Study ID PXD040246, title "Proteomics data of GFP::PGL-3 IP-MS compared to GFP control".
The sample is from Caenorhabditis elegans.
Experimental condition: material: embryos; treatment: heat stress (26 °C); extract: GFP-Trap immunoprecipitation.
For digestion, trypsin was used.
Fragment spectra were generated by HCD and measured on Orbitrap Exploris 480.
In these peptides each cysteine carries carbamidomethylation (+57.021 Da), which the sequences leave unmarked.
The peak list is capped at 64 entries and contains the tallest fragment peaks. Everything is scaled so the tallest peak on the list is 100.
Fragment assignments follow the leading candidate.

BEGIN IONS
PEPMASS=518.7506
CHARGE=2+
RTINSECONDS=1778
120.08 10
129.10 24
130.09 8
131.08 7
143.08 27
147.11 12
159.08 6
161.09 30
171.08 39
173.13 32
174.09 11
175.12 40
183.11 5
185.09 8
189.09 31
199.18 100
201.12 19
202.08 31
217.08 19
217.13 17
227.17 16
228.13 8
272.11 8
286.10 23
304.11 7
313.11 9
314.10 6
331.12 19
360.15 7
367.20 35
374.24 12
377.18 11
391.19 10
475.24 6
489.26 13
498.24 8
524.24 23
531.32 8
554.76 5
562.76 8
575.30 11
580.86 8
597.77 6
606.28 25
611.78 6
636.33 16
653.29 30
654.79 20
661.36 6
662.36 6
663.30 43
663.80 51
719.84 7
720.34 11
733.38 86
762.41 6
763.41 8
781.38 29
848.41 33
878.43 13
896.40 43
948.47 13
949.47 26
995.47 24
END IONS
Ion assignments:
147.11	y1
374.24	y4
489.26	y5
636.33	y6
733.38	y7
367.20	y7++
848.41	y8
949.47	y9
475.24	y9++
189.09	b2
304.11	b3
129.10	y1-H2O
130.09	y1-NH3
171.08	b2-H2O
286.10	b3-H2O
161.09	a2
228.13	int GGI
360.15	int DPF
120.08	Imm-F
What it could be:
- STDPFDGGIK (prob. 0.99)
Mods: none
Formula: C45H69N11O17
Calculated mass: 1035.4873 Da
Bond coverage: 7 of 9
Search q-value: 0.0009
Protein match: Chromosome condensation protein dpy-27 (dpy-27, P48996)
Order not fixed by the main ion series: G7-I9